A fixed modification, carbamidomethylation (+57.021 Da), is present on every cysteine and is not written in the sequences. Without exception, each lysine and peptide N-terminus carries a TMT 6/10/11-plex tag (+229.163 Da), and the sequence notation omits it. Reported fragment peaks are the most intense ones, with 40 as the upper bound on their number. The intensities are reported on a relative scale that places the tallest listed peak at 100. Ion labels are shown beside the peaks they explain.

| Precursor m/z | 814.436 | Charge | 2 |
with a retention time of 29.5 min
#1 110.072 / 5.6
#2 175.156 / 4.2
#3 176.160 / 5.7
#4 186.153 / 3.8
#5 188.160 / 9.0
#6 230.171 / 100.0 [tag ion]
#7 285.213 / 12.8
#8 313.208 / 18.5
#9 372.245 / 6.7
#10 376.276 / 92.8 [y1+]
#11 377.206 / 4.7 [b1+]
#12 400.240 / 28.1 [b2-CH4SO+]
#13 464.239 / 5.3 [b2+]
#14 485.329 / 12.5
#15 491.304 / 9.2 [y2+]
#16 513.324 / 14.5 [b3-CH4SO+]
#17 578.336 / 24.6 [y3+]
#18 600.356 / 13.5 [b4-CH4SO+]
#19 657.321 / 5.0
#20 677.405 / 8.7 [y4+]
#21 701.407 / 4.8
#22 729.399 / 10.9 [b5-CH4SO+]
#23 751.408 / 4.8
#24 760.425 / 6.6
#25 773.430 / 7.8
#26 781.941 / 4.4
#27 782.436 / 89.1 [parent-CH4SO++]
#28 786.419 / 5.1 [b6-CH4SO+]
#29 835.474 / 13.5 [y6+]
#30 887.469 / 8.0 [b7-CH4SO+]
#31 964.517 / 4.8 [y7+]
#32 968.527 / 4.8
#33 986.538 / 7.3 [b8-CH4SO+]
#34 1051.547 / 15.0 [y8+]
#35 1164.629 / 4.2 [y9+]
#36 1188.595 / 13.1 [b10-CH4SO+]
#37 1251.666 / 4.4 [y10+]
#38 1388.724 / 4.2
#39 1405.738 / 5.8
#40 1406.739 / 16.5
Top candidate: M[Oxidation]SISEGTVSDK
Estimated probability: 0.99
Molecular formula: C62[13C]8H120N14[15N]2O25S; Share of listed intensity explained: 77%; Backbone bonds with an ion: 9 of 10; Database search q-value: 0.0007; Measured neutral mass: 1626.857 Da

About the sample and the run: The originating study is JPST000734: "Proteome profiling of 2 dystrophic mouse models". Organism(s): Mus musculus. Recorded for this sample: strain: C57BL/6 background; material: tibialis anterior muscle; health: mixed: healthy and Duchenne muscular dystrophy models; multiplexed genotypes: wild type, mdx, mdx52 (3 mice each); fraction: IEF fraction 43. Digest: trypsin. Instrument used: Q Exactive. Fragmentation used: HCD.